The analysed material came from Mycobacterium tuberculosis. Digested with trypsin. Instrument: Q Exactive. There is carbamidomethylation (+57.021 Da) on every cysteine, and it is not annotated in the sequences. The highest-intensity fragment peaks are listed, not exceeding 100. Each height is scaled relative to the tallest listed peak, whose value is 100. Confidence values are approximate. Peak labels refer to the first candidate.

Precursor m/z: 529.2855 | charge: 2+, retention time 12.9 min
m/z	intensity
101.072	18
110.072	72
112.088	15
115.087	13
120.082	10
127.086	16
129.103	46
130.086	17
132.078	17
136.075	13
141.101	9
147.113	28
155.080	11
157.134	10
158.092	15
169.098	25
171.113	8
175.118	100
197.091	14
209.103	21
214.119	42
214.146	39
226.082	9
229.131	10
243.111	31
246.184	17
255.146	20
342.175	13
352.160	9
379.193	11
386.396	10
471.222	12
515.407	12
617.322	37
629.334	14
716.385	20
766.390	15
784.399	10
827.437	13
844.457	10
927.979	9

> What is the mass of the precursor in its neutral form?
First m/z − 1.00728, then × 2: 1056.556 Da.

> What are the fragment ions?
imm. Q = 101.072, y1-H2O+ = 129.103, y1-NH3+ = 130.086, y1+ = 147.113, b2-NH3+ = 197.091, b2+ = 214.119, y2+ = 246.184, b3+ = 342.175, internal VNQE = 471.222, y5+ = 617.322, y6+ = 716.385, y7-NH3+ = 827.437, y7+ = 844.457

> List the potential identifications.
VNQVNQEVK (prob. 0.99)

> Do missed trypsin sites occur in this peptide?
Zero.

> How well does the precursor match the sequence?
The m/z calculates to 529.2855, so the error is +0.1 ppm.